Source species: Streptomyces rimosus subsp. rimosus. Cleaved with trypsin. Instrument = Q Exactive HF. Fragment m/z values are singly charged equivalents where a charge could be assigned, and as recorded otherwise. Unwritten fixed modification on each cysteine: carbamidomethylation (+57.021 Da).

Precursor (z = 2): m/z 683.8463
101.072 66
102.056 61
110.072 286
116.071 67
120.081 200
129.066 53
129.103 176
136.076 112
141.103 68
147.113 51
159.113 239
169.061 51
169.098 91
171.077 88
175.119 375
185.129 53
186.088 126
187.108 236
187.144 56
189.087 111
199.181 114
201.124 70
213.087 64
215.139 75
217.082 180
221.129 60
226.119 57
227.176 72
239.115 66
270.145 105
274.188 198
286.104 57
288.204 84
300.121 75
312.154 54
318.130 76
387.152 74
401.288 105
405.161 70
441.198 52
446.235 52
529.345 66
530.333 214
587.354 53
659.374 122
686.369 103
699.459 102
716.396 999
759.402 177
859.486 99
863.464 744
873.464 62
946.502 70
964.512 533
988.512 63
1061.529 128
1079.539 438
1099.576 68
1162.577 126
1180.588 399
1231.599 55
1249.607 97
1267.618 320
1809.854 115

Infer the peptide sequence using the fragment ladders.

Neutral mass 1365.678 Da (precursor m/z 683.8463, 2+).

Series: y; read from: C-terminus; start: water plus a proton (19.018):
y1 175.119: +156.101 = R
y2 288.204: +113.085 = L/I
y3 401.288: +113.084 = L/I
y4 530.333: +129.045 = E
y5 659.374: +129.041 = E
y6 716.396: +57.022 = G
y7 863.464: +147.068 = F
y8 964.512: +101.048 = T
y9 1079.539: +115.027 = D
y10 1180.588: +101.049 = T
y11 1267.618: +87.030 = S
Gap from the last y ion to MH+: 99.07 = V

The peptide comes out as VSTDTFGEELLR, calculated mass 1365.678 Da. The masses do not tell L from I, so that choice is not read from the ladders.

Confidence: 99%
Fragment ions:
175.119 y1
288.204 y2
401.288 y3
530.333 y4
659.374 y5
716.396 y6
863.464 y7
964.512 y8
1079.539 y9
1180.588 y10
1267.618 y11
187.108 b2
946.502 y8-H2O
1061.529 y9-H2O
1162.577 y10-H2O
1249.607 y11-H2O
169.098 b2-H2O
270.145 b3-H2O
159.113 a2
171.077 int. ST-H2O
189.087 int. ST
199.181 int. LL-CO
217.082 int. TD
227.176 int. LL
300.121 int. TDT-H2O
318.130 int. TDT
405.161 int. STDT
102.056 immonium E
120.081 immonium F